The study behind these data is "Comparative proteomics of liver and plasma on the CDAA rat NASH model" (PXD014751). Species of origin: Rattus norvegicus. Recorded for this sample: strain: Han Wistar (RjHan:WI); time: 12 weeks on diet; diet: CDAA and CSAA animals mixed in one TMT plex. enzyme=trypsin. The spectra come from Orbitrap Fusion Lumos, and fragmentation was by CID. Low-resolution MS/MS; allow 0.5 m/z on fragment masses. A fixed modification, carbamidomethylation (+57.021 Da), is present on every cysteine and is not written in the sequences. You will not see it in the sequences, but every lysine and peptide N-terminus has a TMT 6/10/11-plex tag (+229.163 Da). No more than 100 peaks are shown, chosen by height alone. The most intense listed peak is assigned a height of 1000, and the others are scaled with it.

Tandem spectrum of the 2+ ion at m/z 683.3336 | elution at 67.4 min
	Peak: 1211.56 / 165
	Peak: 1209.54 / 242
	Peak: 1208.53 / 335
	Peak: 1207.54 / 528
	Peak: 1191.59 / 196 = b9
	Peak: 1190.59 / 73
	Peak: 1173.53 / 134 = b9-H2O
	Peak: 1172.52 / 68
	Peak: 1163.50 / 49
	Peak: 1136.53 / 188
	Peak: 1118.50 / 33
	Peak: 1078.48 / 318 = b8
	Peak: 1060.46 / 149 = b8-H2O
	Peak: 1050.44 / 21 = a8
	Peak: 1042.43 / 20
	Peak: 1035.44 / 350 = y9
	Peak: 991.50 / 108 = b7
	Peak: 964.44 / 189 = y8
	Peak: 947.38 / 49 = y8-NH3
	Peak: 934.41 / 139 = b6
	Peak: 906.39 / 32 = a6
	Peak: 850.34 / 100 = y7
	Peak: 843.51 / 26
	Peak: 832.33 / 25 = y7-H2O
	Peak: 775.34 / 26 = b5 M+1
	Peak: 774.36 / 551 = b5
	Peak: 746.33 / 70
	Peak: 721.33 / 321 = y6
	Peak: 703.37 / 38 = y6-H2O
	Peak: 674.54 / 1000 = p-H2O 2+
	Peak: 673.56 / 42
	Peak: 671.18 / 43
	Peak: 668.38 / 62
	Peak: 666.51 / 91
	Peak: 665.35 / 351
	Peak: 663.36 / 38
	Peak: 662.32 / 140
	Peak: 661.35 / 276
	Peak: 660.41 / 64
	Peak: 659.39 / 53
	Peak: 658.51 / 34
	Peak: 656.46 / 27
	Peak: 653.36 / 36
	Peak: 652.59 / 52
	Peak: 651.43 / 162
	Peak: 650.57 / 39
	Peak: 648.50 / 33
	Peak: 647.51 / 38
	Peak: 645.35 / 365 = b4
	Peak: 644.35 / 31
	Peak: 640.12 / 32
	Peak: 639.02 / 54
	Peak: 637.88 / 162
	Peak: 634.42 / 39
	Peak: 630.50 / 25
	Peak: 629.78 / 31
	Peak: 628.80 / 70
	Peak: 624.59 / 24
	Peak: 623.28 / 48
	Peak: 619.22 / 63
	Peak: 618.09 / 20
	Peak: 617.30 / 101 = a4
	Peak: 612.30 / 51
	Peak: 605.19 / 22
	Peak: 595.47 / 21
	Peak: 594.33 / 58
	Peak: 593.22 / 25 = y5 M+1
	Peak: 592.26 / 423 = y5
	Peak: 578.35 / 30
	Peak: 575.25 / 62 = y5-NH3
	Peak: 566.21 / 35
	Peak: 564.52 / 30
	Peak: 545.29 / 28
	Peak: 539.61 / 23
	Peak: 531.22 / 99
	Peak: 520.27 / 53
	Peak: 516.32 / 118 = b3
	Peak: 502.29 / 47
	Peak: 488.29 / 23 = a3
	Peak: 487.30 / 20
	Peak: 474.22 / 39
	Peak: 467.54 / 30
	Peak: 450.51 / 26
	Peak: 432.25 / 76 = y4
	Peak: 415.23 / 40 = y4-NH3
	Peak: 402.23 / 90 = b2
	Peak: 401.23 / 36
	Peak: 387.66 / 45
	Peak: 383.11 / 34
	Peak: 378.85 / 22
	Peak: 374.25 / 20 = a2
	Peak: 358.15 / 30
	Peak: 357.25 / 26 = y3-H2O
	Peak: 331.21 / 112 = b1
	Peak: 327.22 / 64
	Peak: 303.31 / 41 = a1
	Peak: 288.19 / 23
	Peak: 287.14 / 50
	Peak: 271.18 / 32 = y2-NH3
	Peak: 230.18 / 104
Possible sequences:
#1 TANEECGSLR (prob. 0.99)
Modified residues: only the fixed ones; Formula: C51[13C]4H93N16[15N]O21S; Theoretical neutral mass: 1364.6557 Da; Error: -2.2 ppm; Share of listed intensity explained: 51%; Backbone bonds with an ion: 9 of 9; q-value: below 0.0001; Protein's organism: Rattus norvegicus; Order taken from the database: none